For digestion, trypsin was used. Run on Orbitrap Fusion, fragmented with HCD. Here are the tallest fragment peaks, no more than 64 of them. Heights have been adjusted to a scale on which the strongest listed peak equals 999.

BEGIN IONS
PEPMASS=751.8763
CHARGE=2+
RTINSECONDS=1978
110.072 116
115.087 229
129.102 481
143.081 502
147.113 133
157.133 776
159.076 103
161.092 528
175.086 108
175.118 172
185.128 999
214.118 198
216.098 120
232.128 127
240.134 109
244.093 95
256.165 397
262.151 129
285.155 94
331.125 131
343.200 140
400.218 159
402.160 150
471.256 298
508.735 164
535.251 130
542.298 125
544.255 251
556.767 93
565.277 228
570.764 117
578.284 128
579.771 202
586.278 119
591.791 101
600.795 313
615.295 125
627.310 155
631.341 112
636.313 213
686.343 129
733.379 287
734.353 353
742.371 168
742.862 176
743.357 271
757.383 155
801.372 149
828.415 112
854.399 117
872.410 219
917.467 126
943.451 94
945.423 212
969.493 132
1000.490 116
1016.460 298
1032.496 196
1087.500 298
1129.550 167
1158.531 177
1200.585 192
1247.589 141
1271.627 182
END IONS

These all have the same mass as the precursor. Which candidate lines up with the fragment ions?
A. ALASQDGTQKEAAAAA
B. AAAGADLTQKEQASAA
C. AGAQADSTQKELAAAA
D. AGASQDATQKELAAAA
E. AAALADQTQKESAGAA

Which one? A, ALASQDGTQKEAAAAA.

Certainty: confident
Identified fragments: 161.092 is y2, 232.128 is y3, 631.341 is y7, 917.467 is y10, 1032.496 is y11, 1247.589 is y13, 185.128 is b2, 256.165 is b3, 343.200 is b4, 471.256 is b5, 586.278 is b6, 872.410 is b9, 1129.550 is b11, 565.277 is b11++, 1200.585 is b12, 600.795 is b12++, 1271.627 is b13, 636.313 is b13++, 143.081 is y2-H2O, 214.118 is y3-H2O, 285.155 is y4-H2O, 742.371 is y8-NH3, 615.295 is y13-H2O++, 854.399 is b9-H2O, 556.767 is b11-NH3++, 591.791 is b12-H2O++, 627.310 is b13-H2O++, 157.133 is a2, 742.862 is precursor-H2O++, 743.357 is precursor-NH3++, 159.076 is internal-AS, 216.098 is internal-SQ, 244.093 is internal-QD, 331.125 is internal-SQD, 400.218 is internal-LASQ, 402.160 is internal-ASQD